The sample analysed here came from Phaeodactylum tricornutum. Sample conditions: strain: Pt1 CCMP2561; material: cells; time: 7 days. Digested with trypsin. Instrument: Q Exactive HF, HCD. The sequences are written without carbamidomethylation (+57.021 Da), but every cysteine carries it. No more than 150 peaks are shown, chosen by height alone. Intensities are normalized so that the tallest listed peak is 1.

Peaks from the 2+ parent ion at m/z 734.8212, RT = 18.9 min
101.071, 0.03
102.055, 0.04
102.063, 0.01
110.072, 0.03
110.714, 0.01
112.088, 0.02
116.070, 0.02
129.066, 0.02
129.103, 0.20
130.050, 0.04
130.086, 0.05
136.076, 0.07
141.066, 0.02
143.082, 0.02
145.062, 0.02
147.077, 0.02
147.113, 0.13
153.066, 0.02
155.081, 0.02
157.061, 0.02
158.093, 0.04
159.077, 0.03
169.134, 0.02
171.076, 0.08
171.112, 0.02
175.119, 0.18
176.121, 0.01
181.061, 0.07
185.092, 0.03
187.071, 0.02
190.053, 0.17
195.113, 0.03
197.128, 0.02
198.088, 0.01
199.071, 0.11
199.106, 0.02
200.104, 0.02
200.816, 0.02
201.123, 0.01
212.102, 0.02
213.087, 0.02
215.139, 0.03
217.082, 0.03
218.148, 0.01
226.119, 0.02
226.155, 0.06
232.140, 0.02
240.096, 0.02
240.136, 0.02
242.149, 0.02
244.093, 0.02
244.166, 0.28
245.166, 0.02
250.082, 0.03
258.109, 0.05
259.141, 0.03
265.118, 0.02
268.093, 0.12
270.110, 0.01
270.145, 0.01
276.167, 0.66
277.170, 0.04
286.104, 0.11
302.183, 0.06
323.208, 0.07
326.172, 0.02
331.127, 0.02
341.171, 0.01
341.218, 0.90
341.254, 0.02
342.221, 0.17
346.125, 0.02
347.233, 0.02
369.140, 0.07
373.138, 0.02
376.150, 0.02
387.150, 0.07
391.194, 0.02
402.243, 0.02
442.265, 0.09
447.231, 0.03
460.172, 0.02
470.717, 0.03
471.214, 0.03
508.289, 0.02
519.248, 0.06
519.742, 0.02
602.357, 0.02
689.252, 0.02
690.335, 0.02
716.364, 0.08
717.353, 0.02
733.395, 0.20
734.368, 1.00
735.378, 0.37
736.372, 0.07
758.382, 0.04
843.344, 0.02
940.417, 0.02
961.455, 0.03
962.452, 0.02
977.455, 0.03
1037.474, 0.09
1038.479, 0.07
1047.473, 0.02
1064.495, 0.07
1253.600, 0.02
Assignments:
m/z 147.113: y1 +K
m/z 244.166: y2 +P
m/z 341.218: y3 +P
m/z 442.265: y4 +T
m/z 977.455: y8
m/z 1064.495: y9 +S
m/z 130.050: b1 +(ac)-S
m/z 217.082: b2 +S
m/z 129.103: y1-H2O
m/z 130.086: y1-NH3
m/z 226.155: y2-H2O
m/z 323.208: y3-H2O
m/z 716.364: y6-H2O
m/z 1047.473: y9-NH3
m/z 199.071: b2-H2O
m/z 286.104: b3-H2O
m/z 387.150: b4-H2O
m/z 102.055: a1
m/z 331.127: internal SNE
m/z 373.138: internal NEE
m/z 136.076: imm. Y
m/z 245.166: y2 M+1
m/z 342.221: y3 M+1
Potential peptides:
1. (ac)-SSSTSNEEYTPPK (confidence 90%)
Molecular formula: C61H93N15O27; Precursor error: -5.9 ppm; Bonds covered: 8 of 12; Precursor neutral mass: 1467.628 Da; Order not fixed by the main ion series: S3-T4, N6-Y9